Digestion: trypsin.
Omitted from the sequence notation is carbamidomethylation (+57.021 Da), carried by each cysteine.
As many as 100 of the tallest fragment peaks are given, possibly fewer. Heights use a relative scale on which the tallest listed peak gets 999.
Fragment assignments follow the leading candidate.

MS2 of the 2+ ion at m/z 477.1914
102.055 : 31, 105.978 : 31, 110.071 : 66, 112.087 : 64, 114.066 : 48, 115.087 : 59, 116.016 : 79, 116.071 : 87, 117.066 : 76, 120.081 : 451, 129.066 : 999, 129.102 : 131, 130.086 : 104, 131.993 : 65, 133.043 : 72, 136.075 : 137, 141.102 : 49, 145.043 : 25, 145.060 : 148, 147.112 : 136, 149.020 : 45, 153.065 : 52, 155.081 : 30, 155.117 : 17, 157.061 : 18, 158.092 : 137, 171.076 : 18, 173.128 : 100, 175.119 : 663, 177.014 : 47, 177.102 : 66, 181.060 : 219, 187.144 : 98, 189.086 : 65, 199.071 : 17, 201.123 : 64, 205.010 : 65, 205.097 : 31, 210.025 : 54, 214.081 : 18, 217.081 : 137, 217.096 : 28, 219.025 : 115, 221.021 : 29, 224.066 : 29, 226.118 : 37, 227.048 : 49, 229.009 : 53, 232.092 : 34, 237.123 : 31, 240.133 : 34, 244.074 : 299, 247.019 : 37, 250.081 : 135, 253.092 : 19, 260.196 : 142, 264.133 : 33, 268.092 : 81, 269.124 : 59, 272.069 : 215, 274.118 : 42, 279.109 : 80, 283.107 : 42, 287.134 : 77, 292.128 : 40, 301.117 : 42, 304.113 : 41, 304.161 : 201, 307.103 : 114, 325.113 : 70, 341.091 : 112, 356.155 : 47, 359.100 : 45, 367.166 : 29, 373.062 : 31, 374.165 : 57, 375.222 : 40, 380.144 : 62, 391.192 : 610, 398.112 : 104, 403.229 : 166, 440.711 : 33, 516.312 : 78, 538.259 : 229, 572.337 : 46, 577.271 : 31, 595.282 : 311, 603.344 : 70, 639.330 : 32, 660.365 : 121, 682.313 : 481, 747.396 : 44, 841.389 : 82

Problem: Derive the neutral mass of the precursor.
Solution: 952.368 Da, i.e. (m/z − 1.00728) × 2.

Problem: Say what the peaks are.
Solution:
| m/z | ion |
|---|---|
| 175.119 | y1 +R |
| 304.161 | y2 +E |
| 391.192 | y3 +S |
| 538.259 | y4 +F |
| 595.282 | y5 +G |
| 682.313 | y6 +S |
| 272.069 | b2 +[Gln->pyro-Glu]-QC |
| 359.100 | b3 +S |
| 158.092 | y1-NH3 |
| 287.134 | y2-NH3 |
| 374.165 | y3-NH3 |
| 577.271 | y5-H2O |
| 341.091 | b3-H2O |
| 398.112 | b4-H2O |
| 244.074 | a2 |
| 117.066 | int SG-CO |
| 145.060 | int SG |
| 177.102 | int GF-CO |
| 189.086 | int SE-CO |
| 199.071 | int SE-H2O |
| 205.097 | int GF |
| 217.081 | int SE |
| 274.118 | int SGF-H2O |
| 292.128 | int SGF |
| 102.055 | E immonium |
| 112.087 | R-NH3 immonium |
| 120.081 | F immonium |
| 133.043 | C(cam) immonium |

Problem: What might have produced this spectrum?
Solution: [Gln->pyro-Glu]-QCSGFSER (firm, 99%)

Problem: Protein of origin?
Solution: Uromodulin (Umod, P27590), residues 368 to 375; it is shared, with other genes numbering 1.

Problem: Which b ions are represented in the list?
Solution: b2 and b3.

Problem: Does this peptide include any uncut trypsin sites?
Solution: Zero.